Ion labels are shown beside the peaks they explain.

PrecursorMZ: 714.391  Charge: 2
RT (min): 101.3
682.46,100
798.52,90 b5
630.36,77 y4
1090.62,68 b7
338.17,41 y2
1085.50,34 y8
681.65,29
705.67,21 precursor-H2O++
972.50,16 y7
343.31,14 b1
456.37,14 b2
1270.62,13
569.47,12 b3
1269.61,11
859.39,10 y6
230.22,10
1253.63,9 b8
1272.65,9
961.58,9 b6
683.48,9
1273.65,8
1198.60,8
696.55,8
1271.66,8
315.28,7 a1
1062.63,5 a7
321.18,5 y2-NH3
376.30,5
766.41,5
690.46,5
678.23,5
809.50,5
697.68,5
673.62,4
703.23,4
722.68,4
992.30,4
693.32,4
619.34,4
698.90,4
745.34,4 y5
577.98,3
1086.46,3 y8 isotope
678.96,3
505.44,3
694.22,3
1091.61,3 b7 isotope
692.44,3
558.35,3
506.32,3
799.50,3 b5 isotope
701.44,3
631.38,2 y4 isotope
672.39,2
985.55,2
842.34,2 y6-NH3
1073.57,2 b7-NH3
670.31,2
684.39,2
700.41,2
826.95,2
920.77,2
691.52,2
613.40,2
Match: (+229.16)-ILLNDYEYR [0.99]
PTMs: a TMT 6/10/11-plex tag on the N-terminus | Matched intensity: 59% | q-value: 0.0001 | Protein match: Afadin- and alpha-actinin-binding protein (SSX2IP, Q9Y2D8) | Position in protein: 258-266 | Taxon: Homo sapiens | Precursor neutral mass: 1426.767 Da

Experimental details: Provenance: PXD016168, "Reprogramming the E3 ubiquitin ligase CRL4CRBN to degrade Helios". Sample: Homo sapiens. Conditions of this sample: run type: fraction series; strain: Jurkat; material: cells; health: T-cell acute lymphoblastic leukemia cell line; time: 4 hours; tmt channels: vehicle (DMSO) x3, ALV1 1 µM, ALV2 1 µM; fraction: 3. The proteins underwent trypsin digestion. Fragment spectra were generated by CID and measured on Orbitrap Fusion Lumos. Fragment tolerance: 0.5 m/z.